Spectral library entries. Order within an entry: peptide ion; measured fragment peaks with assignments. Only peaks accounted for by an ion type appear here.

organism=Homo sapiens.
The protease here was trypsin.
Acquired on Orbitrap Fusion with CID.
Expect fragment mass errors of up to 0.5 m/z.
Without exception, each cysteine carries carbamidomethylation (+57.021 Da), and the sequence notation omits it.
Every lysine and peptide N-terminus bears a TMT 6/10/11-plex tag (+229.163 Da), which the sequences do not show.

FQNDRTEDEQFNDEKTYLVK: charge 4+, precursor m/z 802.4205
[376.5,17] = y4++ or y1
[588.6,16] = y3
[605.8,27] = y6++
[670.2,89] = y7++
[683.2,17] = b9++
[734.2,33] = b4
[747.1,9] = b10++
[751.5,16] = y4
[784.6,11] = y9++
[786.1,24] = b15+++
[852.4,13] = y5
[874.1,24] = b17+++
[911.7,25] = b18+++
[922.4,16] = y11++
[935.3,100] = b13++
[999.7,14] = b14++
[1044.3,17] = y13++
[1159.2,16] = y15++
Confidence in the match: 0.99

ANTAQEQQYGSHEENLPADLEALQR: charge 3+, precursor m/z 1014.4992
[587.2,8] = b4
[715.2,12] = b5
[729.3,75] = y6
[730.4,23] = y6 13C
[837.6,48] = b13++
[844.3,27] = y7 or b6
[902.1,36] = b14++
[915.2,8] = y8
[959.2,100] = b15++
[972.0,44] = y17++
[1157.3,45] = b19++
[1263.4,20] = b9 or y22++
[1278.4,21] = b21++
[1314.2,9] = y23++
[1320.4,9] = b10
[1368.6,16] = y12
[1369.6,15] = y12 13C
[1407.5,16] = b11
[1408.6,13] = b11 13C
[1497.8,15] = y13
[1498.8,13] = y13 13C
Confidence in the match: 0.99

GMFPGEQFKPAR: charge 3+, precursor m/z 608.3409
[287.2,4] = b1
[343.3,15] = y3
[479.9,28] = b7-H2O++ or y6-NH3++
[488.7,65] = b7++ or y6++
[537.2,7] = a3
[565.3,36] = b3
[566.3,12] = b3 13C
[630.2,43] = y9++
[700.4,6] = y4
[703.7,20] = y10++
[719.2,13] = b5
[741.2,100] = b9++
[769.2,6] = y11++
[824.6,23] = b11++
[848.3,33] = b6
[849.4,16] = b6 13C
Confidence in the match: 0.99